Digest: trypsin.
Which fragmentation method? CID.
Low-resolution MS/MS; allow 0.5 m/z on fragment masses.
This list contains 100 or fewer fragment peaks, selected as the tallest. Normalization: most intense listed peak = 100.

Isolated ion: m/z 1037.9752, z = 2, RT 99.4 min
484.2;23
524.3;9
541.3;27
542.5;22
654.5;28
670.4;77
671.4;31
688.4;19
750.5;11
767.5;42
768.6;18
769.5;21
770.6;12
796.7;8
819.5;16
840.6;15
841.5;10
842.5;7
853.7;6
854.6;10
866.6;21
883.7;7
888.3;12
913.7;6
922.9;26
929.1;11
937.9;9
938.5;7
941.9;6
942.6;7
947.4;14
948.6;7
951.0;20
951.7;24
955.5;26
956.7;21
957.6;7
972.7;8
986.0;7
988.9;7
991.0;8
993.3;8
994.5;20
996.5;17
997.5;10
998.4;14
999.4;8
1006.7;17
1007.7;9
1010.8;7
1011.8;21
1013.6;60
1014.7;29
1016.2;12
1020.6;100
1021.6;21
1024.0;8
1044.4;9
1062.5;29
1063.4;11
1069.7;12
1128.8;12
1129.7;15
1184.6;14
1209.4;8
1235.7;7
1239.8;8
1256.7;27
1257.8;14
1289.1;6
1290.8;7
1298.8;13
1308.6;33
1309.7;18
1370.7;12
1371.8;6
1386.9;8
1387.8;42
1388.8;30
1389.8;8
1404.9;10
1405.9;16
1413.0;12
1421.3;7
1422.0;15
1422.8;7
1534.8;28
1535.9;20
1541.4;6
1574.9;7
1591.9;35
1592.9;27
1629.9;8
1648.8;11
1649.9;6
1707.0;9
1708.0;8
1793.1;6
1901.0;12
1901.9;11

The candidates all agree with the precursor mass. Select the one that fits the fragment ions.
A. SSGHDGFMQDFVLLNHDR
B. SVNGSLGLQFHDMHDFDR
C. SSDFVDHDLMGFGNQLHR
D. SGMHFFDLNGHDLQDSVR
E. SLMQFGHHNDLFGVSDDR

A, i.e. SSGHDGFMQDFVLLNHDR. Matched fragment ions of the b and y series: 26 for A, 6 for B, 6 for C, 3 for D and 5 for E.

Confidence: secure
Peak identities: 670.4 b(7)-H2O, 1013.6 y(8), 1387.8 y(11), 767.5 y(6), 1591.9 y(13), 1308.6 b(12), 671.4 b(7)-H2O+i, 1388.8 y(11)+i, 1062.5 b(10), 1014.7 y(8)+i, 1534.8 y(12) or b(14), 654.5 y(5), 1256.7 y(10), 541.3 b(6) or y(4), 1592.9 y(13)+i, 484.2 b(5), 866.6 y(7), 951.0 y(16)²⁺ or b(17)²⁺, 994.5 y(17)²⁺, 688.4 b(7), 768.6 y(6)+i, 1309.7 b(12)+i, 819.5 b(8), 1257.8 y(10)+i, 947.4 b(9), 1901.0 y(16), 1370.7 y(11)-NH3, 1128.8 y(9), 1063.4 b(10)+i, 1648.8 b(15), 1901.9 y(16)+i, 750.5 y(6)-NH3, 1044.4 b(10)-H2O, 524.3 y(4)-NH3 or b(6)-NH3, 1707.0 y(14), 1708.0 y(14)+i, 796.7 y(13)²⁺, 1239.8 y(10)-NH3, 948.6 b(9)+i, 1574.9 y(13)-NH3, 1371.8 y(11)-NH3+i, 1649.9 b(15)+i